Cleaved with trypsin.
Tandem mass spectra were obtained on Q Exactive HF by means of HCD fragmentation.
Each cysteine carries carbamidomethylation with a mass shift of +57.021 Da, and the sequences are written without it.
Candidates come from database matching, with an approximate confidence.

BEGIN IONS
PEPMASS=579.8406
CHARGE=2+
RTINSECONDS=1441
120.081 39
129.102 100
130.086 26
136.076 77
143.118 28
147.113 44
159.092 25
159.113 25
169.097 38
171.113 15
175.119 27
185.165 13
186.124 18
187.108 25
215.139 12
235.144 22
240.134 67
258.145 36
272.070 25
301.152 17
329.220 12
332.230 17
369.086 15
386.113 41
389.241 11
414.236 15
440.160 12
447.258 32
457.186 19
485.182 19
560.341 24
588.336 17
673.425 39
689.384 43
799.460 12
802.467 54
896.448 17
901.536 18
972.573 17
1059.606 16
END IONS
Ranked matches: {"VSAVLTAQIEK": "99%"}
Theoretical neutral mass: 1157.6656 Da
Intensity explained: 50%
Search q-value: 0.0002
Precursor neutral mass: 1157.667 Da
Residues the ladder does not order: A7-Q8, I9-E10
Fragment matches:
ion	m/z
y1-H2O	129.102
y1-NH3	130.086
y1	147.113
a2	159.113
b2-H2O	169.097
b2	187.108
b3-H2O	240.134
b3	258.145
internal TAQ	301.152
y3	389.241
internal LTAQ	414.236
y5	588.336
y6	689.384
y7	802.467
y8	901.536
y9	972.573
y10	1059.606